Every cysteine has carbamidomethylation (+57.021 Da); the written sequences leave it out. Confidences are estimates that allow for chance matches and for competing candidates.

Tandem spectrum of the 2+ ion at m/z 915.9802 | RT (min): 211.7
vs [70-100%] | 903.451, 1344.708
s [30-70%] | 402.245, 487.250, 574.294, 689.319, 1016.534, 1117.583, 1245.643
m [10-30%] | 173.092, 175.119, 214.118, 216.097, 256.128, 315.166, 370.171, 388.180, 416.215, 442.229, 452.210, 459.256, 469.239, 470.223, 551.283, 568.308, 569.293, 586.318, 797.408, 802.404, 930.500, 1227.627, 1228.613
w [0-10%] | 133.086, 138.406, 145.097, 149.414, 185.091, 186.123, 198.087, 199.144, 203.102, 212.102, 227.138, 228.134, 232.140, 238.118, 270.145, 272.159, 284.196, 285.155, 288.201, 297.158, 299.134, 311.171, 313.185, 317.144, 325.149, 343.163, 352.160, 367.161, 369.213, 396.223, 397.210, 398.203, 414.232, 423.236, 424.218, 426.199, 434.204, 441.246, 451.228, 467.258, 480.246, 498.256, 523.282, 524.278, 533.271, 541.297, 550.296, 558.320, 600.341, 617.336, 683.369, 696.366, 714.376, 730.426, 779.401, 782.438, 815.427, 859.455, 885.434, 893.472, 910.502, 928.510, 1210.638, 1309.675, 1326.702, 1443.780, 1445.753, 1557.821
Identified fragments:
y1 +R: 175.12
y2 +I: 288.20
y3 +N: 402.25
y5 +GD: 574.29
y6 +D: 689.32
y7 +I: 802.40
y8 +T: 903.45
y9 +I: 1016.53
y10 +T: 1117.58
y11 +Q: 1245.64
y12 +V: 1344.71
y13 +V: 1443.78
y14 +N: 1557.82
b2 +AT: 173.09
b4 +TN: 388.18
b5 +V: 487.25
b6 +V: 586.32
b7 +Q: 714.38
b8 +T: 815.43
b9 +I: 928.51
y8-H2O: 885.43
y11-H2O: 1227.63
y11-NH3: 1228.61
y12-H2O: 1326.70
b3-H2O: 256.13
b4-H2O: 370.17
b5-H2O: 469.24
b5-NH3: 470.22
b6-H2O: 568.31
b6-NH3: 569.29
b7-H2O: 696.37
b8-H2O: 797.41
b9-H2O: 910.50
a2: 145.10
a5: 459.26
a6: 558.32
internal-TT-H2O: 185.09
internal-NV-CO: 186.12
internal-TN-H2O: 198.09
internal-VV: 199.14
internal-TT: 203.10
internal-NV: 214.12
internal-TN: 216.10
internal-VQ: 228.13
internal-TNV-H2O: 297.16
internal-TTN-H2O: 299.13
internal-NVV: 313.19
internal-TNV: 315.17
internal-TTN: 317.14
internal-DNI: 343.16
internal-TNVV: 414.23
internal-TTNV: 416.22
internal-NVVQ: 441.25
First choice: ATTNVVQTITIDGDNIR
ID confidence: confident
PTMs: none; Error: -1.3 ppm; Intensity explained: 80%

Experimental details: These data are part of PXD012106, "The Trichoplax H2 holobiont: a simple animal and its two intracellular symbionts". Source species: Trichoplax sp. H2. Sample conditions: material: whole animals. Proteins were subjected to digestion with trypsin. The mass spectrometer used was Q Exactive, with HCD as the fragmentation method.